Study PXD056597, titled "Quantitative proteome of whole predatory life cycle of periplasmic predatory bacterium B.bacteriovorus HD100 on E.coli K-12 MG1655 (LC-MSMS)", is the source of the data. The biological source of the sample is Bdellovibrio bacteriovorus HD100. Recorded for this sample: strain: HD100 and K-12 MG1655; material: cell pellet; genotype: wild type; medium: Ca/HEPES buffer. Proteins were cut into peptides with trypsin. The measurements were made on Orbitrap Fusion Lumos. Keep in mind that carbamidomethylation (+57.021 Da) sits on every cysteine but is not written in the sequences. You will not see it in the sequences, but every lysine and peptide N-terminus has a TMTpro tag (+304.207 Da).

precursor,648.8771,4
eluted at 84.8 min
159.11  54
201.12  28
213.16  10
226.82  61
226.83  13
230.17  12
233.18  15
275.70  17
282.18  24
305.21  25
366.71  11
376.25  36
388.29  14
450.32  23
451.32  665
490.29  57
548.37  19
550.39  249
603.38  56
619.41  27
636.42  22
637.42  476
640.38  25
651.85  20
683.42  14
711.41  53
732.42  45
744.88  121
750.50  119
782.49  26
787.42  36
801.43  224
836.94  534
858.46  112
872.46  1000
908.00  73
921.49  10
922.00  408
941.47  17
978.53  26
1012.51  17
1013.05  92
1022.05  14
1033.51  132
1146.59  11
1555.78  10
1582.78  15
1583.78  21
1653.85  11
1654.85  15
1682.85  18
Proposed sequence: ANLEGEDIREGLAAVISVK
Conf.: firm
Other contenders: none
Theoretical neutral mass: 2591.4780 Da; Precursor mass error: +0.5 ppm; Bonds covered: 15 of 18; Observed mass: 2591.479 Da
Matched peaks:
159.11  54 n/a
201.12  28 internal IS
213.16  10 internal VI
226.82  61 n/a
226.83  13 n/a
230.17  12 n/a
233.18  15 n/a
275.70  17 y2^2
282.18  24 n/a
305.21  25 cleaved tag
366.71  11 n/a
376.25  36 b1
388.29  14 n/a
450.32  23 n/a
451.32  665 y1
490.29  57 b2
548.37  19 n/a
550.39  249 y2
603.38  56 b3
619.41  27 y3-H2O
636.42  22 n/a
637.42  476 y3
640.38  25 n/a
651.85  20 b9^2
683.42  14 n/a
711.41  53 n/a
732.42  45 b4
744.88  121 b11^2
750.50  119 y4
782.49  26 n/a
787.42  36 n/a
801.43  224 b12^2
836.94  534 b13^2
858.46  112 n/a
872.46  1000 b14^2
908.00  73 n/a
921.49  10 n/a
922.00  408 b15^2
941.47  17 n/a
978.53  26 b16^2
1012.51  17 n/a
1013.05  92 b17-H2O^2
1022.05  14 b17^2
1033.51  132 b7
1146.59  11 b8
1555.78  10 n/a
1582.78  15 n/a
1583.78  21 n/a
1653.85  11 n/a
1654.85  15 n/a
1682.85  18 n/a